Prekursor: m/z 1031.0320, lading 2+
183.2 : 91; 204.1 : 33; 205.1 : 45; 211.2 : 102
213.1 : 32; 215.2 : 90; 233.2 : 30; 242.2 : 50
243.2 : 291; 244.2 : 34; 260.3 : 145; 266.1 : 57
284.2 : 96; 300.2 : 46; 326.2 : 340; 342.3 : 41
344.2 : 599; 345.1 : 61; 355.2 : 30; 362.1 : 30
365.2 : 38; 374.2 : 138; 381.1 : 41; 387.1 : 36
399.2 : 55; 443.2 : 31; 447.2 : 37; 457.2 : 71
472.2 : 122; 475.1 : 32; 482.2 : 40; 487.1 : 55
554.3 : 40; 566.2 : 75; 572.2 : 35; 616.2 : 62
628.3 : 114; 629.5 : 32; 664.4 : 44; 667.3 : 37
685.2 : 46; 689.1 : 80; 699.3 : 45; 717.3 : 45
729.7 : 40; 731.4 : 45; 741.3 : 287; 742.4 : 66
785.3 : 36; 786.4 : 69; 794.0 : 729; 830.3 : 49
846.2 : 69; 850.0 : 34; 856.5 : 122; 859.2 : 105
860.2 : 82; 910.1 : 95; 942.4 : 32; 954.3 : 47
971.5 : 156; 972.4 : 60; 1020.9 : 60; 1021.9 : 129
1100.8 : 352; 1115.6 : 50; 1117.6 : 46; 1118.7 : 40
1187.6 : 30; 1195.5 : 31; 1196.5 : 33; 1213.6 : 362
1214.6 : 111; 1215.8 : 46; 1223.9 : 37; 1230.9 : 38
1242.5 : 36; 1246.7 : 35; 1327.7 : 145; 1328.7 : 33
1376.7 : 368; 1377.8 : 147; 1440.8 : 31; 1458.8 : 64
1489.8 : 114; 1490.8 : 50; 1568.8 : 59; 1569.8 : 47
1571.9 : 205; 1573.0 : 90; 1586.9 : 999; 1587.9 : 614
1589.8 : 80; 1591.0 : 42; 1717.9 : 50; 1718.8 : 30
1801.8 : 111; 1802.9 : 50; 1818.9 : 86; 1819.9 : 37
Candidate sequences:
* LETMPLYLEDDIRPDIK [99%]
Modifications: none
Chemical formula: C92H149N21O30S
Theoretical neutral mass: 2060.0500 Da
Mass error: -0.3 ppm
Intensity explained: 70%
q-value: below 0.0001
Source protein: Stearoyl-CoA desaturase (SCD, O00767)
Residues: 35-51
Protein's organism: Homo sapiens
Neutral mass: 2060.049 Da
Order not shown by the fragments: L1-E2, P14-D15, I16-K17
Peak assignments: {"260.3": "y2", "472.2": "y4", "628.3": "y5", "741.3": "y6", "856.5": "y7", "971.5": "y8", "1100.8": "y9", "1213.6": "y10", "1376.7": "y11", "689.1": "y11++", "1489.8": "y12", "1586.9": "y13", "794.0": "y13++", "1717.9": "y14", "1818.9": "y15", "910.1": "y15++", "243.2": "b2", "344.2": "b3", "475.1": "b4", "572.2": "b5", "1589.8": "b13", "1801.8": "b15", "242.2": "y2-H2O", "1568.8": "y13-H2O", "326.2": "b3-H2O", "457.2": "b4-H2O", "554.3": "b5-H2O", "667.3": "b6-H2O", "1187.6": "b10-H2O", "215.2": "a2", "447.2": "a4", "1021.9": "precursor-H2O++", "629.5": "y5 M+1", "742.4": "y6 M+1", "972.4": "y8 M+1", "1214.6": "y10 M+1", "1377.8": "y11 M+1", "1490.8": "y12 M+1", "1587.9": "y13 M+1", "1591.0": "b13 M+1", "1718.8": "y14 M+1", "1802.9": "b15 M+1", "1819.9": "y15 M+1"}

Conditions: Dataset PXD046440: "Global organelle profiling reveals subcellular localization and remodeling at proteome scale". The study covers Homo sapiens and Human coronavirus OC43. Conditions of this sample: strain: HEK293; material: cells. Protease used: trypsin. Measured on Orbitrap Fusion Lumos (HCD). The fragment scans are low resolution (about ±0.5 m/z).